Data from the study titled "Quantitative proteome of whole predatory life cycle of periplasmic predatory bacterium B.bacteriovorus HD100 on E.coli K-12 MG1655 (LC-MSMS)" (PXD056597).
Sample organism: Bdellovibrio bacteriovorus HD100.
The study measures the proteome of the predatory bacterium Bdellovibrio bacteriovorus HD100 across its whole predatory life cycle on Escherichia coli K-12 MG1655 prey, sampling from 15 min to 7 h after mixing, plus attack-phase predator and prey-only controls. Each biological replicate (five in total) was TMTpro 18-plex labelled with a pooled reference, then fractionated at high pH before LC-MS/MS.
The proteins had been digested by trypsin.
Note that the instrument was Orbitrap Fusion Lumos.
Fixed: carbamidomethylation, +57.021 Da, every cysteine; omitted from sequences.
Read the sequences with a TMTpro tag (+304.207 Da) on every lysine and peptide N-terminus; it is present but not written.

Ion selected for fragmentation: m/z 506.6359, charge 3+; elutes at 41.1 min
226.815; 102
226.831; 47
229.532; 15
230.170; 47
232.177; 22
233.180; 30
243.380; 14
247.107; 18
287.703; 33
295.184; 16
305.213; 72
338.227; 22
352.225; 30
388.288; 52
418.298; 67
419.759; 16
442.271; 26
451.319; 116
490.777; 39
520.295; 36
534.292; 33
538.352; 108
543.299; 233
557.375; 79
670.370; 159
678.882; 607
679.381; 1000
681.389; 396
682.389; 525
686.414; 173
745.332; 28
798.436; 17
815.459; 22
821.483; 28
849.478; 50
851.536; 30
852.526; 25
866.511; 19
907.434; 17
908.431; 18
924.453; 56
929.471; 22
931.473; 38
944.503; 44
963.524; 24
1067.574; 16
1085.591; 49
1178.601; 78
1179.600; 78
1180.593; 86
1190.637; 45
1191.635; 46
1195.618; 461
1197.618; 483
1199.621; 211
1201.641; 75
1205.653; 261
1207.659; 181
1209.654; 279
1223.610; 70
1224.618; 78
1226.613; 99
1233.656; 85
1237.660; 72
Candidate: LREYNSK
Reliability: highly likely
Mods: only the fixed ones; Formula: C55[13C]14H114N14[15N]4O19; Calculated monoisotopic mass: 1516.8859 Da; Error: -0.0 ppm; Intensity explained: 13%; Cleavages seen: 6 of 6; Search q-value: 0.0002; Species: Bdellovibrio bacteriovorus; Order not fixed by the main ion series: none
Fragment assignments:
226.815; 102 = unknown
226.831; 47 = unknown
229.532; 15 = unknown
230.170; 47 = unknown
232.177; 22 = unknown
233.180; 30 = unknown
243.380; 14 = unknown
247.107; 18 = unknown
287.703; 33 = b2++
295.184; 16 = unknown
305.213; 72 = tag ion
338.227; 22 = unknown
352.225; 30 = b3++
388.288; 52 = unknown
418.298; 67 = b1
419.759; 16 = unknown
442.271; 26 = unknown
451.319; 116 = y1
490.777; 39 = b5++
520.295; 36 = unknown
534.292; 33 = b6++
538.352; 108 = y2
543.299; 233 = unknown
557.375; 79 = b2-NH3
670.370; 159 = unknown
678.882; 607 = unknown
679.381; 1000 = unknown
681.389; 396 = unknown
682.389; 525 = unknown
686.414; 173 = b3-NH3
745.332; 28 = unknown
798.436; 17 = y4-NH3
815.459; 22 = y4
821.483; 28 = unknown
849.478; 50 = b4-NH3
851.536; 30 = unknown
852.526; 25 = unknown
866.511; 19 = b4
907.434; 17 = unknown
908.431; 18 = unknown
924.453; 56 = unknown
929.471; 22 = unknown
931.473; 38 = unknown
944.503; 44 = y5
963.524; 24 = b5-NH3
1067.574; 16 = b6
1085.591; 49 = unknown
1178.601; 78 = unknown
1179.600; 78 = unknown
1180.593; 86 = unknown
1190.637; 45 = unknown
1191.635; 46 = unknown
1195.618; 461 = unknown
1197.618; 483 = unknown
1199.621; 211 = unknown
1201.641; 75 = unknown
1205.653; 261 = unknown
1207.659; 181 = unknown
1209.654; 279 = unknown
1223.610; 70 = unknown
1224.618; 78 = unknown
1226.613; 99 = unknown
1233.656; 85 = unknown
1237.660; 72 = unknown